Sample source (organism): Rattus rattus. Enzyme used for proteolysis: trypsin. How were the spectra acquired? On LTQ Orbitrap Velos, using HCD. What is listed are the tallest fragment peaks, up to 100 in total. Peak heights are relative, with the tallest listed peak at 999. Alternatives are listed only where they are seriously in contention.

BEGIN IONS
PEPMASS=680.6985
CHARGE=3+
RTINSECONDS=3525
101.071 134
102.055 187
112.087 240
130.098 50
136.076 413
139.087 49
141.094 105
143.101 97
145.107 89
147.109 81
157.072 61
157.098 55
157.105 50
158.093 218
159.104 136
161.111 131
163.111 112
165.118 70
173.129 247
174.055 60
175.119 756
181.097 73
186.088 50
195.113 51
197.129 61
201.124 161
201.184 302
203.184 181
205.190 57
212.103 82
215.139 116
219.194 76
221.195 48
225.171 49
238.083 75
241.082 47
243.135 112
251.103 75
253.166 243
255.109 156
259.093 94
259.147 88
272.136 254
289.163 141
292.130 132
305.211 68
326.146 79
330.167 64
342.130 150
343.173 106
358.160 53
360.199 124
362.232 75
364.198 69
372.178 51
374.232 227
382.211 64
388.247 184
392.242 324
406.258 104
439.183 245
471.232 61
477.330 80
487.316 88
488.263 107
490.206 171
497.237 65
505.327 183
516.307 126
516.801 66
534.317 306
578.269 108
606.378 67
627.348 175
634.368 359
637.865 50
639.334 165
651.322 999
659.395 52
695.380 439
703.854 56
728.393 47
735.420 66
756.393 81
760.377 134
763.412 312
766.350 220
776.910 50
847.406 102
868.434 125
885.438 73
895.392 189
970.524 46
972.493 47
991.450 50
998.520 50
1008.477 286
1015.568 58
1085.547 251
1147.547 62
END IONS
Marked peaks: immonium Q at 101.071, immonium E at 102.055, immonium R-NH3 at 112.087, immonium Y at 136.076, y1-H2O+ at 157.105, y1-NH3+ at 158.093, y1+ at 175.119, AN internal at 186.088, LE-CO internal at 215.139, EE-H2O internal at 241.082, LE internal at 243.135, EE internal at 259.093, y2-NH3+ at 272.136, y2+ at 289.163, YQ internal at 292.130, whole tag at 305.211, y3-NH3+ at 343.173, LED internal at 358.160, y3+ at 360.199, LEE internal at 372.178, b1+ at 392.242, y4-NH3+ at 471.232, a2+ at 477.330, b2-H2O+ at 487.316, y4+ at 488.263, b2+ at 505.327, b6++ at 516.801, a3+ at 606.378, b3+ at 634.368, b8++ at 637.865, y10++ at 639.334, y5+ at 651.322, b9++ at 695.380, y11++ at 703.854, a4+ at 735.420, b4+ at 763.412, y6+ at 766.350, b10++ at 776.910, y7+ at 895.392, y8-NH3+ at 991.450, y8+ at 1008.477, b6-NH3+ at 1015.568, y9-NH3+ at 1147.547
Potential peptides:
1) [iTRAQ8plex]-SLEELRLEDYQANR (good, 90%)
PTMs: an iTRAQ 8-plex tag on the N-terminus
Precursor mass error: +7.2 ppm
Intensity explained: 55%
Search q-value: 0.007
Protein match: Nuclear pore complex protein Nup98-Nup96 (Nup98, P49793)
Protein positions: 199-212